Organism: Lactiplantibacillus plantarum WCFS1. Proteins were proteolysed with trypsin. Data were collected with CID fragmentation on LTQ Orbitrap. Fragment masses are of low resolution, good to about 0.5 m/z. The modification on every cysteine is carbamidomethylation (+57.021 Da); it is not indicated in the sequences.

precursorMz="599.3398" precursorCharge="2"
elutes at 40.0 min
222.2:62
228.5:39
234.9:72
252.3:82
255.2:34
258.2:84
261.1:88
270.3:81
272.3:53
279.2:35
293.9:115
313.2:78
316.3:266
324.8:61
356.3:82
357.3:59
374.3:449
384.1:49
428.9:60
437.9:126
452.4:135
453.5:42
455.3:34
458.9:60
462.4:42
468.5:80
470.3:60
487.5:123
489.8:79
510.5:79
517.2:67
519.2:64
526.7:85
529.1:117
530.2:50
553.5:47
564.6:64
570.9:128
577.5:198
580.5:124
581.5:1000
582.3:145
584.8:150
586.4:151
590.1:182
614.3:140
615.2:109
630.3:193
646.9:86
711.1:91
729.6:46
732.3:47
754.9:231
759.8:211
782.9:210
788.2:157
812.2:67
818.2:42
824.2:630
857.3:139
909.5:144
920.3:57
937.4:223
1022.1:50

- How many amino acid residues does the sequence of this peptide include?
  Residue count: 10.

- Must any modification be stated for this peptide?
  Yes. To report: cyclisation to pyroglutamate on the N-terminus.

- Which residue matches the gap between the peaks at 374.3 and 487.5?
  Gap of 113.2 observed, consistent with residue mass 113.1 for leucine or isoleucine (L/I).

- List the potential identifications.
  1) [Gln->pyro-Glu]-QVLQQMILNK | confident, 99%

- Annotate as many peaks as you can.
  y2 at 261.1 | y3-H2O at 356.3 | y3 at 374.3 | y7²⁺ at 437.9 | b4 at 452.4 | b4+i at 453.5 | y4-NH3 at 470.3 | y4 at 487.5 | b5 at 580.5 | y6-NH3 at 729.6 | b7 at 824.2 | b8 at 937.4

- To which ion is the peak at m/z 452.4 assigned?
  Identity of m/z 452.4: b4 - the first 4 residues (QVLQ), charge 1+.